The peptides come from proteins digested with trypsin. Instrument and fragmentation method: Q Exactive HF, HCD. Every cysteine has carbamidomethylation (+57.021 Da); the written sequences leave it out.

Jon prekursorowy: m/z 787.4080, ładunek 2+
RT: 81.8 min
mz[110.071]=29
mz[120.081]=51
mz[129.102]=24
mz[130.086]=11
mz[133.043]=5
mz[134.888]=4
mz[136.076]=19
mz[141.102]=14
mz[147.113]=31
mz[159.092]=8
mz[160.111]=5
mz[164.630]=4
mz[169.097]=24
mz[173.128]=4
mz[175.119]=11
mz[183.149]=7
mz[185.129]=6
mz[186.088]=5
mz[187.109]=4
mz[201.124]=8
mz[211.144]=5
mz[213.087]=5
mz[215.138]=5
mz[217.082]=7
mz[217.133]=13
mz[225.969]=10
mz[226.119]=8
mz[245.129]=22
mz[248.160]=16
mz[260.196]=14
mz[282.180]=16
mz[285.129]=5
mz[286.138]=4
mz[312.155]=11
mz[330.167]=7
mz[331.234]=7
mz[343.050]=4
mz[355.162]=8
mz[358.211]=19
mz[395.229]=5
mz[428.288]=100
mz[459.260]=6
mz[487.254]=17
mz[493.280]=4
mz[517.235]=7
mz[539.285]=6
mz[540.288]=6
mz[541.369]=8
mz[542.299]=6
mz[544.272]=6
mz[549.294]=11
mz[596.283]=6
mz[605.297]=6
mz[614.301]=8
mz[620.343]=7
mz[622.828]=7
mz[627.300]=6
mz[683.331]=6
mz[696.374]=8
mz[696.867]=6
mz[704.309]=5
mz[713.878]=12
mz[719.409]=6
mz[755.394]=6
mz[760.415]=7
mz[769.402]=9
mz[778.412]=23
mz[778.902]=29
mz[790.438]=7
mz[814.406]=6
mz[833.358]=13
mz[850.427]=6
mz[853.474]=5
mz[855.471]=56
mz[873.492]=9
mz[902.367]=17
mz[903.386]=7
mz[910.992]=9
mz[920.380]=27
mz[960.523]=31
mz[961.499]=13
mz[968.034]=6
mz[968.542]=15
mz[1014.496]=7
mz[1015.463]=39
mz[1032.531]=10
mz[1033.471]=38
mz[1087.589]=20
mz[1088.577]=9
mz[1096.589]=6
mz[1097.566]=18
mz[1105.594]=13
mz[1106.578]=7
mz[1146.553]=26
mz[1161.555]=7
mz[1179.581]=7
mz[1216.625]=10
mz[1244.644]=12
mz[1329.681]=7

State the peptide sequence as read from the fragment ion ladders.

Precursor m/z 787.4080, charge 2+, neutral mass 1572.801 Da.

y series from the C-terminal end, starting value H2O + H+ (19.018):
y1 147.113: +128.095 = K
y2 248.160: +101.047 = T
y3 395.229: +147.069 = F
y4 542.299: +147.070 = F
y6 760.415: +218.116 = tentatively A + F, order unknown
y7 873.492: +113.077 = L/I
y8 960.523: +87.031 = S
y9 1097.566: +137.043 = H
y10 1244.644: +147.078 = F
Final y -> MH+: 329.16 = an unread stretch

We read the b series from the N-terminus, starting from a proton (1.007):
b2 217.082: +216.075 = tentatively D + T, or E + S, order unknown
b3 330.167: +113.085 = L/I
b5 614.301: +284.134 = tentatively F + H, order unknown
b7 814.406: +200.105 = tentatively L/I + S, or T + V, order unknown
b9 1032.531: +218.125 = tentatively A + F, order unknown
b10 1179.581: +147.050 = F
Gap from the last b ion to MH+ - H2O: 376.22 = an unread stretch

What the steps support is [216.075]LFHSL[218.125]FFTK; they leave the rest open. Read L as L or I.

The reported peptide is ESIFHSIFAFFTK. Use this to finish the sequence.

ES accounts for the 216.075 gap (calc. 216.075).
FA accounts for the 218.125 gap (calc. 218.106).
Its calculated mass is 1572.798 Da, and the precursor gives 1572.801.

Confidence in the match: 0.99
Labelled peaks:
| m/z | ion |
|---|---|
| 110.071 | imm H |
| 120.081 | imm F |
| 129.102 | y1-H2O |
| 130.086 | y1-NH3 |
| 147.113 | y1 |
| 217.082 | b2 |
| 248.160 | y2 |
| 312.155 | b3-H2O |
| 330.167 | b3 |
| 395.229 | y3 |
| 540.288 | y9-H2O++ |
| 542.299 | y4 |
| 549.294 | y9++ |
| 596.283 | b5-H2O |
| 614.301 | b5 |
| 622.828 | y10++ |
| 713.878 | y12-H2O++ |
| 760.415 | y6 |
| 778.412 | prec-H2O++ |
| 778.902 | prec-NH3++ |
| 814.406 | b7 |
| 855.471 | y7-H2O |
| 873.492 | y7 |
| 960.523 | y8 |
| 1014.496 | b9-H2O |
| 1032.531 | b9 |
| 1097.566 | y9 |
| 1161.555 | b10-H2O |
| 1179.581 | b10 |
| 1244.644 | y10 |